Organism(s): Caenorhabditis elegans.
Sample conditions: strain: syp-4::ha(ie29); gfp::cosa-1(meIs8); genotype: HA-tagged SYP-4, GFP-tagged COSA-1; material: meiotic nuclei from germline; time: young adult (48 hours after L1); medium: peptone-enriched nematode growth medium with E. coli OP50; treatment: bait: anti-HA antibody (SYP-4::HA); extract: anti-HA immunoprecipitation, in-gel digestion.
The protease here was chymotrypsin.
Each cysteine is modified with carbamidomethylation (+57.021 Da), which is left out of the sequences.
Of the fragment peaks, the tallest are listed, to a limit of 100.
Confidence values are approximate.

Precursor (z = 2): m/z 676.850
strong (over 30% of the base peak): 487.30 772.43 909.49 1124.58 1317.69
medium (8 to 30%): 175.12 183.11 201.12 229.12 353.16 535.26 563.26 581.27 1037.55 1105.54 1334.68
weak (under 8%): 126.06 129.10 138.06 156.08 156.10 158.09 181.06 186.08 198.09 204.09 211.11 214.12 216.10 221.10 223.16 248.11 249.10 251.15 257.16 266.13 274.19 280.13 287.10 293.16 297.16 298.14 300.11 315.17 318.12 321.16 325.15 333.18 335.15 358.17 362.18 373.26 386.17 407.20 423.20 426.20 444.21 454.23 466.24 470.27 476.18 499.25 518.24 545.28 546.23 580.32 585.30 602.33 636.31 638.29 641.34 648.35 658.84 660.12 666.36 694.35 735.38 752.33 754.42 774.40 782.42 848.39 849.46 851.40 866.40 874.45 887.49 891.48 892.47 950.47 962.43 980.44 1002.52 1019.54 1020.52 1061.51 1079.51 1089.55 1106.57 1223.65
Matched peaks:
175.12 → y1
274.19 → y2
373.26 → y3
487.30 → y4
602.33 → y5
772.43 → y7
909.49 → y8
1037.55 → y9
1124.58 → y10
1223.65 → y11
229.12 → b2
444.21 → b4
581.27 → b5
694.35 → b6
866.40 → b8
980.44 → b9
1079.51 → b10
158.09 → y1-NH3
257.16 → y2-NH3
470.27 → y4-NH3
585.30 → y5-NH3
641.34 → y6-H2O
754.42 → y7-H2O
891.48 → y8-H2O
892.47 → y8-NH3
1019.54 → y9-H2O
1020.52 → y9-NH3
1106.57 → y10-H2O
211.11 → b2-H2O
298.14 → b3-H2O
426.20 → b4-H2O
563.26 → b5-H2O
848.39 → b8-H2O
962.43 → b9-H2O
1061.51 → b10-H2O
201.12 → a2
666.36 → a6
198.09 → int(SQ-H2O)
214.12 → int(NV)
216.10 → int(SQ)
223.16 → int(HL-CO)
251.15 → int(HL)
266.13 → int(QH)
287.10 → int(GDN)
297.16 → int(VSQ-H2O)
315.17 → int(VSQ)
335.15 → int(SQH-H2O)
353.16 → int(SQH)
386.17 → int(GDNV)
423.20 → int(HLGD)
466.24 → int(SQHL)
Peptide: EVSQHLGDNVVR (0.99)
Mods: none | Intensity explained: 69% | Cleavages seen: 11 of 11 | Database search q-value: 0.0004 | Protein: ATP synthase subunit beta, mitochondrial (atp-2, P46561) | Position in protein: 107-118 | Taxon: Caenorhabditis elegans | Residues the ladder does not order: none